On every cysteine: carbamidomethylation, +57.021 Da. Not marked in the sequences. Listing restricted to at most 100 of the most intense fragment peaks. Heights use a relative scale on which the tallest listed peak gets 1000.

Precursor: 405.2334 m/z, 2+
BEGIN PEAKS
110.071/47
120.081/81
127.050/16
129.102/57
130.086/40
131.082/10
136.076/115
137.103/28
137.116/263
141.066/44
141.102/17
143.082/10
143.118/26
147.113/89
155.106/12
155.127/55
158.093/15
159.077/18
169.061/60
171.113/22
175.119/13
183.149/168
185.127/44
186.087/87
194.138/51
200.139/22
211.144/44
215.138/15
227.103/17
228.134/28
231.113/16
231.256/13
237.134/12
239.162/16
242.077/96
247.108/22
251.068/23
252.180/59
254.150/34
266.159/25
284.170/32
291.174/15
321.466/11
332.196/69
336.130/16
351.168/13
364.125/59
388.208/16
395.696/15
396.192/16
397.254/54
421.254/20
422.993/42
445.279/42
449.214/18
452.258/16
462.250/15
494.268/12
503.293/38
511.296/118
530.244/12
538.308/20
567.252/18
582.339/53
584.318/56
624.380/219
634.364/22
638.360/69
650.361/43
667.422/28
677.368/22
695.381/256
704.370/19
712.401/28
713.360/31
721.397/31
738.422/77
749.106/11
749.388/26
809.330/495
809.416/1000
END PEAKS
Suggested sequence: ANINIEK[+8.0142]
Confidence: very strong, 99%
Formula: C28[13C]6H60N8[15N]2O12; Matched intensity: 21%; Bonds covered: 6 of 6; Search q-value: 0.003; Stretches of unproven order: none
Assignments: 137.116 (y1-H2O) | 155.127 (y1) | 158.093 (a2) | 169.061 (b2-NH3) | 186.087 (b2) | 266.159 (y2-H2O) | 284.170 (y2) | 396.192 (b4-NH3) | 397.254 (y3) | 494.268 (y4-NH3) | 511.296 (y4) | 624.380 (y5) | 721.397 (y6-NH3) | 738.422 (y6)

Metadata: The material is from Homo sapiens. Sample details: strain: Jurkat T cells with heavy-labelled Raji B cells; material: PD-1-OST affinity-purified complexes from cell lysate; extract: Strep-Tactin affinity purification. The proteins had been digested by trypsin. Data were collected on Orbitrap Fusion Lumos. These are deconvoluted peaks, so an ion of higher charge, the precursor included, can appear at its 1+ m/z.